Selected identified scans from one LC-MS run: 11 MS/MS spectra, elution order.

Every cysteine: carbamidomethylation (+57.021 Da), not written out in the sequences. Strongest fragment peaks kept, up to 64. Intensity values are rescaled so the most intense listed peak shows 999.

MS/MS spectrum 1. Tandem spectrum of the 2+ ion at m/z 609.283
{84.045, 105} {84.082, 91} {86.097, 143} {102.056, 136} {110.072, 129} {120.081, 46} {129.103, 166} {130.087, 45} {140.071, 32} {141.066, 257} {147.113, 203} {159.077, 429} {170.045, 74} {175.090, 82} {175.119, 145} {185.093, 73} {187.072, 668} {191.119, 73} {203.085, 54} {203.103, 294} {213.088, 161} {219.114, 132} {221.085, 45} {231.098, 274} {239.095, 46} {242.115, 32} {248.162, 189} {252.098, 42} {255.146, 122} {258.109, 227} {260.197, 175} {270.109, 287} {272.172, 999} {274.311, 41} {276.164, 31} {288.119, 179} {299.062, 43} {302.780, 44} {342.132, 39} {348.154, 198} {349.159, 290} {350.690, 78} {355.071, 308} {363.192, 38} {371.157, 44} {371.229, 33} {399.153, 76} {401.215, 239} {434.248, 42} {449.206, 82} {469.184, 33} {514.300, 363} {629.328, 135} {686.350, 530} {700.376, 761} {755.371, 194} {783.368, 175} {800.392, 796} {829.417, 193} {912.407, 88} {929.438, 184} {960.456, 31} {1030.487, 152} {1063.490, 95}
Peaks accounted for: 84.05 (immonium E-H2O), 86.10 (immonium L/I), 102.06 (immonium E), 159.08 (a2), 175.12 (y1), 187.07 (b2), 203.10 (int(ET-CO)), 213.09 (int(ET-H2O)), 231.10 (int(ET)), 255.15 (y2-NH3), 270.11 (b3-H2O), 272.17 (y2), 288.12 (b3), 399.15 (b4-H2O), 401.22 (y3), 514.30 (y4), 629.33 (y5), 686.35 (y6), 783.37 (y7-NH3), 800.39 (y7), 912.41 (y8-NH3), 929.44 (y8), 1030.49 (y9)
Call: GETENGDIEPR via the M+1 peak, 90%
PTMs: none
Probably co-isolated: GEAMEPQQATR/2 at m/z 609.28, with 258.11 (b3), 700.38 (y6), 829.42 (y7), 960.46 (y8)

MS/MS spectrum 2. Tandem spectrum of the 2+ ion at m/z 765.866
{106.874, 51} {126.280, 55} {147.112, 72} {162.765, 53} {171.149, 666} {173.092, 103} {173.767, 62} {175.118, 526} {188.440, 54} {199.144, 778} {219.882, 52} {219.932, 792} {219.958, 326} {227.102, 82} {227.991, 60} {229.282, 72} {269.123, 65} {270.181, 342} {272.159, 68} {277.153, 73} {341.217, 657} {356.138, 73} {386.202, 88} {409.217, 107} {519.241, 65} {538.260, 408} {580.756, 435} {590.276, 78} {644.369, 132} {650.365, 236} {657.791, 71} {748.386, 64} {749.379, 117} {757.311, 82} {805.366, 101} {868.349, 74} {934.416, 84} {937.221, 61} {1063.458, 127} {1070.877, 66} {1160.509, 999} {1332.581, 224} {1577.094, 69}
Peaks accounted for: 147.11 (y1), 171.15 (a2), 173.09 (int(AT)), 199.14 (b2), 227.10 (int(PE)), 270.18 (b3), 272.16 (int(VAT)), 386.20 (y3-H2O), 519.24 (y4), 580.76 (y10^2+), 590.28 (y5), 657.79 (y12-H2O^2+), 805.37 (y7), 934.42 (y8), 1063.46 (y9), 1160.51 (y10), 1332.58 (y12)
Call: VVATPEETNADEQK, 99%
PTMs: none
Protein's organism: Drosophila melanogaster

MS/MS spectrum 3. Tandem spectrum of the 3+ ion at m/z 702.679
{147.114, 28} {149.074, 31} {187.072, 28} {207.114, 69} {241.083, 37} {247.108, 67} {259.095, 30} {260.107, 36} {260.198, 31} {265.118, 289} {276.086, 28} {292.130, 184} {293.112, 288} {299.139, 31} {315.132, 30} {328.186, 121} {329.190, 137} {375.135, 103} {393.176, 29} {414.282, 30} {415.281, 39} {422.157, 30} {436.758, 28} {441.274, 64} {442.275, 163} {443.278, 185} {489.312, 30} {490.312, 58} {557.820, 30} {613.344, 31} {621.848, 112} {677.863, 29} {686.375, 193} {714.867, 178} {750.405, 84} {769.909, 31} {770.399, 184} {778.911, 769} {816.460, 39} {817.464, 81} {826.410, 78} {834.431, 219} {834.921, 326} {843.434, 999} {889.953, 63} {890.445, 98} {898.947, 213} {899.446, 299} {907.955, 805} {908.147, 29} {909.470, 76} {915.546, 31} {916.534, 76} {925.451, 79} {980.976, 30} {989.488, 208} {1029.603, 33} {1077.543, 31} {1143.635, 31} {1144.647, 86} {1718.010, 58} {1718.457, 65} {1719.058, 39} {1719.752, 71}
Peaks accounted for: 147.11 (y1), 187.07 (int(EG)), 241.08 (int(EE-H2O)), 259.10 (int(EE)), 265.12 (int(YE-CO)), 292.13 (b3), 293.11 (int(YE)), 315.13 (int(EGQ)), 422.16 (int(YEE)), 436.76 (y7^2+), 557.82 (y9^2+), 613.34 (y10-NH3^2+), 621.85 (y10^2+), 677.86 (y11-NH3^2+), 686.38 (y11^2+), 750.41 (y12^2+), 769.91 (y13-H2O^2+), 770.40 (y13-NH3^2+), 778.91 (y13^2+), 834.43 (y14-H2O^2+), 834.92 (y14-NH3^2+), 843.43 (y14^2+), 898.95 (y15-H2O^2+), 899.45 (y15-NH3^2+), 907.96 (y15^2+), 980.98 (y16-NH3^2+), 989.49 (y16^2+)
Call: GAYEEGQEQLEAVRRENK, 99%
PTMs: none

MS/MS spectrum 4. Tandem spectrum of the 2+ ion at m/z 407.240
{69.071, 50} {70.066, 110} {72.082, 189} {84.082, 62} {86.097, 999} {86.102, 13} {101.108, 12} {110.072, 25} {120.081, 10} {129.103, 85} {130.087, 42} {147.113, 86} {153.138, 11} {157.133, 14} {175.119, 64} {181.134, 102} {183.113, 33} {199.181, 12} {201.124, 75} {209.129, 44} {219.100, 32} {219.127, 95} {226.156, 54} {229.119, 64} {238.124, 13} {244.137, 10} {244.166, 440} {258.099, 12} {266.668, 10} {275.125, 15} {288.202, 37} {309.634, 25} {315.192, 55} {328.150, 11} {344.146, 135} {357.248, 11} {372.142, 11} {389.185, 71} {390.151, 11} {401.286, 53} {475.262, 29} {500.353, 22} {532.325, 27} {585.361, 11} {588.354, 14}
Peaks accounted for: 70.07 (immonium P), 84.08 (immonium K-NH3), 86.10 (immonium L/I), 101.11 (immonium K), 129.10 (y1-H2O), 130.09 (y1-NH3), 147.11 (y1), 201.12 (a2), 226.16 (y2-H2O), 229.12 (b2), 244.17 (y2), 344.15 (b3), 357.25 (y3), 585.36 (y5)
Call: IDDLIPK, 99%
PTMs: none

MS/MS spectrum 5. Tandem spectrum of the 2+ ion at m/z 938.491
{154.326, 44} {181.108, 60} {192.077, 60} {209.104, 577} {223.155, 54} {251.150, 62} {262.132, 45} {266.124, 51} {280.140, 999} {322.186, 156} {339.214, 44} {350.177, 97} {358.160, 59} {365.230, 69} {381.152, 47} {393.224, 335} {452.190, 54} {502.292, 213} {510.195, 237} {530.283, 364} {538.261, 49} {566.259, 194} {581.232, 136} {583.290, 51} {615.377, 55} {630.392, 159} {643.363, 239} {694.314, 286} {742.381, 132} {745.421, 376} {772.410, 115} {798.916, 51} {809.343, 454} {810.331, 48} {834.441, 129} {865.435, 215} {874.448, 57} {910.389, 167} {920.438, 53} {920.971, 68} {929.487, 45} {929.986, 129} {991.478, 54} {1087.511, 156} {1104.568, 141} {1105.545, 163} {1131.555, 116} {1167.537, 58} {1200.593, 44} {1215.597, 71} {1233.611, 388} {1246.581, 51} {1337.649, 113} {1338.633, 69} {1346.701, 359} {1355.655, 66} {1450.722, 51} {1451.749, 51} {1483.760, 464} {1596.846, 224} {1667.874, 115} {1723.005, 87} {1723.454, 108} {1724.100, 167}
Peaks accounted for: 181.11 (a2), 209.10 (b2), 223.16 (int(LH-CO)), 251.15 (int(LH)), 262.13 (b3-H2O), 280.14 (b3), 322.19 (int(HAL)), 365.23 (a4), 393.22 (b4), 530.28 (b5), 630.39 (y5), 643.36 (b6), 742.38 (y12^2+), 745.42 (y6), 772.41 (b7), 798.92 (y13^2+), 834.44 (y14^2+), 865.44 (b15^2+), 929.49 (prec-H2O^2+), 929.99 (prec-NH3^2+), 991.48 (y8), 1104.57 (y9), 1131.56 (b10), 1215.60 (y10-H2O), 1233.61 (y10), 1246.58 (b11), 1346.70 (y11), 1483.76 (y12), 1596.85 (y13), 1667.87 (y14)
Call: AHALHIELMDDRLVDK, 99%
PTMs: none
Protein's organism: Drosophila melanogaster

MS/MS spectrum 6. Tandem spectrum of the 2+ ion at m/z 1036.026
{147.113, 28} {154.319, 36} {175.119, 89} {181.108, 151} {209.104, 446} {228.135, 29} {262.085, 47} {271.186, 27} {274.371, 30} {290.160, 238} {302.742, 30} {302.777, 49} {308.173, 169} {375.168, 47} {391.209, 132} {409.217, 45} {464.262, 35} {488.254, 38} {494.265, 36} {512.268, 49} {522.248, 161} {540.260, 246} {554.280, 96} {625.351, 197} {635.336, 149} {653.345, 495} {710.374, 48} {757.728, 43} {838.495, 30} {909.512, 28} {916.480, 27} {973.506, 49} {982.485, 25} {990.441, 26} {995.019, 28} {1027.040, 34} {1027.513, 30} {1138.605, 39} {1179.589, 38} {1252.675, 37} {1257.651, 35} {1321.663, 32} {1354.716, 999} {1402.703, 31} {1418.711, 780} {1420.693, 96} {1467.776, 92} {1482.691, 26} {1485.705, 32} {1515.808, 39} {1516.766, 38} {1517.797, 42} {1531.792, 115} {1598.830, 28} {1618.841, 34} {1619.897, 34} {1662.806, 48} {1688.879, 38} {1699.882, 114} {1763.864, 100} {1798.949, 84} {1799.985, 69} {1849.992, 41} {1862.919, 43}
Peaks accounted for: 175.12 (y1), 181.11 (a2), 209.10 (b2), 228.14 (int(GGI)), 290.16 (b3-H2O), 308.17 (b3), 391.21 (b4-H2O), 409.22 (b4), 494.27 (y4), 512.27 (a5), 522.25 (b5-H2O), 540.26 (b5), 625.35 (a6), 635.34 (b6-H2O), 653.35 (b6), 973.51 (y9-CH4SO), 1027.04 (prec-H2O^2+), 1027.51 (prec-NH3^2+), 1257.65 (y13-CH4SO), 1321.66 (y13), 1354.72 (y14-CH4SO), 1418.71 (y14), 1531.79 (y15), 1598.83 (y16-CH4SO), 1662.81 (y16), 1699.88 (y17-CH4SO), 1763.86 (y17), 1798.95 (y18-CH4SO), 1862.92 (y18)
Call: HAVTMLPGGGIGPELM[+15.9949]GYVR, 90%
PTMs: oxidation on M16
Protein's organism: Drosophila melanogaster

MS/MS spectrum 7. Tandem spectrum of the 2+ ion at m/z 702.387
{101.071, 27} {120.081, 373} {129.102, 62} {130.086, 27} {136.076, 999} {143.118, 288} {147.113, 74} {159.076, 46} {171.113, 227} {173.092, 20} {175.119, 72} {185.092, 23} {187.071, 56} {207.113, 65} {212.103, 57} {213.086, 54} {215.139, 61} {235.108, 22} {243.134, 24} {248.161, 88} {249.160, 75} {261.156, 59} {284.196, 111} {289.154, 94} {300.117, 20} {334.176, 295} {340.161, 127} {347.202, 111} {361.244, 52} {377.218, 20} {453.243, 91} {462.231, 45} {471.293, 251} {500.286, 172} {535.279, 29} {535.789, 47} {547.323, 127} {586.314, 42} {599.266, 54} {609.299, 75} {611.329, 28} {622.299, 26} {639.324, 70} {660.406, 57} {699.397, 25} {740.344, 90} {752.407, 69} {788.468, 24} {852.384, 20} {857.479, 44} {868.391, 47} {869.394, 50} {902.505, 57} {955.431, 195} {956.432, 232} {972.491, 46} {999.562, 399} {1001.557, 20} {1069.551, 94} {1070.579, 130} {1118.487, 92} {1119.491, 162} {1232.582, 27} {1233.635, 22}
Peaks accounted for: 101.07 (immonium Q), 129.10 (y1-H2O), 130.09 (y1-NH3), 136.08 (immonium Y), 143.12 (a2), 147.11 (y1), 171.11 (b2), 207.11 (int(YA-CO)), 212.10 (int(PN)), 215.14 (int(LT)), 235.11 (int(YA)), 248.16 (y2), 334.18 (b3), 340.16 (int(PNQ)), 361.24 (y3), 453.24 (int(PNQL)), 500.29 (y8^2+), 547.32 (y4), 639.32 (int(PNQLW)), 660.41 (y5), 752.41 (int(PNQLWL)), 788.47 (y6), 902.51 (y7), 999.56 (y8)
Call: GLYAPNQLWLTK, 99%
PTMs: none
Protein's organism: Drosophila melanogaster

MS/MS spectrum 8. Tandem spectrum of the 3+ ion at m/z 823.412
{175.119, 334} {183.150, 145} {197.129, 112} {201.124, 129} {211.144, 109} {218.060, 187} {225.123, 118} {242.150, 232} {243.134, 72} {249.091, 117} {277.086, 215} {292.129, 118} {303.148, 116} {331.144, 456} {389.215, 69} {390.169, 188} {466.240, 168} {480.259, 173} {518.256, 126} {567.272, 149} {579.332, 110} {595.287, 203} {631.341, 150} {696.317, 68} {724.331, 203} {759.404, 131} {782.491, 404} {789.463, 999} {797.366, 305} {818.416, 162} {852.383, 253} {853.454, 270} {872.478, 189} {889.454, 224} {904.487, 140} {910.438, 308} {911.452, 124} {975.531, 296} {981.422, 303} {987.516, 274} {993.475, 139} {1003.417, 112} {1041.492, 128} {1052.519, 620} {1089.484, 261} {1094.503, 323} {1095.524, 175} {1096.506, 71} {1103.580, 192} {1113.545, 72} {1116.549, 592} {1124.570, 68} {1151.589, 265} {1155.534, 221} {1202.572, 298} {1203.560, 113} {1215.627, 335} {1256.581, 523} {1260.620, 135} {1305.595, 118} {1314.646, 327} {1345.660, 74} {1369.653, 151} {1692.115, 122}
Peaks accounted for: 175.12 (y1), 480.26 (y4), 579.33 (y5), 789.46 (y7), 889.45 (y16^2+), 904.49 (y8), 975.53 (y9), 1089.48 (b10), 1095.52 (b20-NH3^2+), 1103.58 (y10), 1202.57 (b11)
Call: TASYMHGNLNLYQADPLVAFSR, 90%
PTMs: none
Protein's organism: Drosophila melanogaster

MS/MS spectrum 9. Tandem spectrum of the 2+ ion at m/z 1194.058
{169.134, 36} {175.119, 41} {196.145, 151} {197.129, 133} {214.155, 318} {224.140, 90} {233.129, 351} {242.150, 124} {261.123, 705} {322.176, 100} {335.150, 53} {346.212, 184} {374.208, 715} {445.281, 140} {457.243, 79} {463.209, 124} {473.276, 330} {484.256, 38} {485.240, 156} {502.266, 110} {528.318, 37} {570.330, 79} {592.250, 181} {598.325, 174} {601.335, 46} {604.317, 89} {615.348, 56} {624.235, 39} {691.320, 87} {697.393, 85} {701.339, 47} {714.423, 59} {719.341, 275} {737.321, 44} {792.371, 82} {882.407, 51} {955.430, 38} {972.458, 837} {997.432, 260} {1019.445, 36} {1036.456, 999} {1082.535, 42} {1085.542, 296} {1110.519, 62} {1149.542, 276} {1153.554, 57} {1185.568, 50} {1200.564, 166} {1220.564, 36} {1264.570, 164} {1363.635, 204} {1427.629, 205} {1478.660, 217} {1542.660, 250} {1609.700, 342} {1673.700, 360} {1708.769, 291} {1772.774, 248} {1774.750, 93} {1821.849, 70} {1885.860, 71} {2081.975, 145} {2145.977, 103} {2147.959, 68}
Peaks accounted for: 175.12 (y1), 214.16 (a2), 224.14 (b2-H2O), 233.13 (int(PY-CO)), 242.15 (b2), 261.12 (int(PY)), 322.18 (b3-NH3), 335.15 (y2), 374.21 (int(IPY)), 463.21 (y3), 473.28 (int(PYIV)), 484.26 (b4-H2O), 485.24 (b4-NH3), 502.27 (b4), 592.25 (y4), 598.33 (b5-NH3), 604.32 (int(PYIVM)), 615.35 (b5), 691.32 (y5), 697.39 (b6-NH3), 714.42 (b6), 719.34 (int(PYIVMD)), 792.37 (y6), 972.46 (y8-CH4SO), 1036.46 (y8), 1085.54 (y9-CH4SO), 1149.54 (y9), 1200.56 (y10-CH4SO), 1220.56 (b10-H2O), 1264.57 (y10), 1363.64 (y11-CH4SO), 1427.63 (y11), 1478.66 (y12-CH4SO), 1542.66 (y12), 1609.70 (y13-CH4SO), 1673.70 (y13), 1708.77 (y14-CH4SO), 1772.77 (y14), 1821.85 (y15-CH4SO), 1885.86 (y15), 2081.98 (y17-CH4SO), 2145.98 (y17)
Call: QIPYIVMDYDIPM[+15.9949]TVEQCR, 99%
PTMs: oxidation on M13
Protein's organism: Drosophila melanogaster

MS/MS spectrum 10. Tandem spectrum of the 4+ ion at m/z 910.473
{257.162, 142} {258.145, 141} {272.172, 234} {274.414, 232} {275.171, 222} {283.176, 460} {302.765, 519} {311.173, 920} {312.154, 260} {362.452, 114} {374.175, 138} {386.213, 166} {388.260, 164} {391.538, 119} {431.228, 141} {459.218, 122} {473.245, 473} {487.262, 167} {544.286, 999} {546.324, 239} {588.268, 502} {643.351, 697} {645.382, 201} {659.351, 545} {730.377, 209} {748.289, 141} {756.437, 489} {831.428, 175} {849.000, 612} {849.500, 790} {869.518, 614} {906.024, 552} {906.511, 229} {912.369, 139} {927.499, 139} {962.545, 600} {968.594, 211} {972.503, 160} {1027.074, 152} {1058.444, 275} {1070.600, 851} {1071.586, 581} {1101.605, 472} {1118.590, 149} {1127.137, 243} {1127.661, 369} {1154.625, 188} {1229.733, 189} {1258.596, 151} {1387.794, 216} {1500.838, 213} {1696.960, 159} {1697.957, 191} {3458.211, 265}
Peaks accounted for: 257.16 (y2-H2O), 258.15 (y2-NH3), 275.17 (y2), 311.17 (b4-H2O), 312.15 (int(PVD)), 388.26 (y3), 546.32 (y5), 588.27 (int(PVDFE)), 645.38 (y6), 849.00 (y16^2+), 849.50 (y16^2+ isotope), 906.02 (y17^2+), 962.55 (y18^2+), 1027.07 (y19^2+), 1058.44 (b10-H2O), 1070.60 (y20^2+), 1101.61 (y10), 1127.14 (y21^2+), 1229.73 (y11), 1387.79 (y13), 1500.84 (y14), 1696.96 (y16), 1697.96 (y16 isotope)
Call: AASVPVDFECYFLSEINPVLSAKLEDVVASIQK, 90%
PTMs: only the fixed ones
Protein's organism: Drosophila melanogaster

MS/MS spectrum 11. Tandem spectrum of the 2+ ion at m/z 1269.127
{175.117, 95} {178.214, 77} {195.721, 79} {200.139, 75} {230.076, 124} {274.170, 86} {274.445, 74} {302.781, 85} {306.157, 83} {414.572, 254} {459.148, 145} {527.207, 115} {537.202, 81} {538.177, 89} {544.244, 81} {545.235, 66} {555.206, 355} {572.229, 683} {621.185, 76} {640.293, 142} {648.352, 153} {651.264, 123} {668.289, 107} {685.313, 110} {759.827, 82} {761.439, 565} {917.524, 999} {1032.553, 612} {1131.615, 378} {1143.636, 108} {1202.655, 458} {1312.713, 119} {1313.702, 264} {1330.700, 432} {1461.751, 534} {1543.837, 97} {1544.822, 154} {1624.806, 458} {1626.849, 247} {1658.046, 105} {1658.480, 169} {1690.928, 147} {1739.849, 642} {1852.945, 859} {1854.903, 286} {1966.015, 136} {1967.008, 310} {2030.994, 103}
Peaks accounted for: 175.12 (y1), 230.08 (b2), 306.16 (y2), 459.15 (b4), 555.21 (b5-NH3), 572.23 (b5), 648.35 (y5), 668.29 (b6-NH3), 685.31 (b6), 761.44 (y6), 917.52 (y8), 1032.55 (y9), 1131.62 (y10), 1202.66 (y11), 1312.71 (y12-H2O), 1313.70 (y12-NH3), 1330.70 (y12), 1461.75 (y13), 1624.81 (y14), 1739.85 (y15), 1852.95 (y16), 1966.02 (y17), 1967.01 (y17 isotope)
Call: DNDNLILDYMQAVDGVLTQLMR, 99%
PTMs: none
Protein's organism: Drosophila melanogaster

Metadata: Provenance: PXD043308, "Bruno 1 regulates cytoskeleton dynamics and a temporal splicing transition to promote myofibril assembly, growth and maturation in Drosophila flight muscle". The sample was sourced from Drosophila melanogaster. The study examines how the CELF family RNA-binding protein Bruno 1 (Bru1) controls myofibril assembly, growth and maturation and a developmental splicing transition in Drosophila indirect flight muscle. Whole-proteome label-free mass spectrometry compared control (w1118) and bru1 mutant (bru1M2) flight muscle at 72 h after puparium formation and in 1-day adults, with 4 biological replicates per genotype, alongside mRNA-Seq. Sample conditions: material: flight muscle. Peptides were produced with trypsin as the protease. Tandem mass spectra were obtained on Q Exactive HF by means of HCD fragmentation.